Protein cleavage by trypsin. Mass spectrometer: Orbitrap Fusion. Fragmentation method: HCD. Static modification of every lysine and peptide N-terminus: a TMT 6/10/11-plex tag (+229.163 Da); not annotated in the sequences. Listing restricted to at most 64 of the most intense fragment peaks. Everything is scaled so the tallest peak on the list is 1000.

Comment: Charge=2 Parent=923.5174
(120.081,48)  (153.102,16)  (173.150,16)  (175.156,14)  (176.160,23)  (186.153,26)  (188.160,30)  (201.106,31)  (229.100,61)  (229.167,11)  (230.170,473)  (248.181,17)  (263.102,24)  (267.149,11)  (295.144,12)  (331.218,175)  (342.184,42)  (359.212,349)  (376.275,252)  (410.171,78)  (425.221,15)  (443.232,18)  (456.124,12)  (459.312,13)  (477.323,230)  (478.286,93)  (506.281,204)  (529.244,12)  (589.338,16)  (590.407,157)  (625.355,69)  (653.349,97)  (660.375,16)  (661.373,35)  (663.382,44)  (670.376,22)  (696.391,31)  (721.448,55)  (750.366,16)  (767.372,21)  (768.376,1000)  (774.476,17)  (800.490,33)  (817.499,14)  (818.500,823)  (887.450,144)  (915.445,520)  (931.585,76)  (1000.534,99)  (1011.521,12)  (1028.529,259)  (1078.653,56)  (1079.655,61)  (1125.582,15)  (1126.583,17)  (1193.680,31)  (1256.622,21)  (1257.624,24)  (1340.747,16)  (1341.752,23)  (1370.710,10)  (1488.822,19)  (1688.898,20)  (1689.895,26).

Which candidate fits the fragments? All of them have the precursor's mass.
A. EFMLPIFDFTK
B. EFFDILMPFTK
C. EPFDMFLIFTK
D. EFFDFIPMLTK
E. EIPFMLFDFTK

EFFDFIPMLTK, choice D. Matched b and y ions per candidate: 5 for A, 11 for B, 3 for C, 17 for D and 3 for E.

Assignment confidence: 99%
Fragment annotation: 120.08 (imm. F); 201.11 (int(PM-CO)); 229.10 (int(PM)); 230.17 (cleaved tag); 263.10 (int(FD)); 267.15 (int(FF-CO)); 295.14 (int(FF)); 331.22 (a1); 342.18 (int(IPM)); 359.21 (b1); 376.28 (y1); 410.17 (int(FFD)); 443.23 (int(PMLT)); 459.31 (y2-H2O); 477.32 (y2); 478.29 (a2); 506.28 (b2); 590.41 (y3); 625.36 (a3); 653.35 (b3); 721.45 (y4); 750.37 (b4-H2O); 768.38 (b4); 800.49 (y5-H2O); 818.50 (y5); 887.45 (a5); 915.45 (b5); 931.59 (y6); 1000.53 (a6); 1028.53 (b6); 1078.65 (y7); 1079.66 (y7 13C); 1125.58 (b7); 1126.58 (b7 13C); 1193.68 (y8); 1256.62 (b8); 1257.62 (b8 13C); 1340.75 (y9); 1341.75 (y9 13C)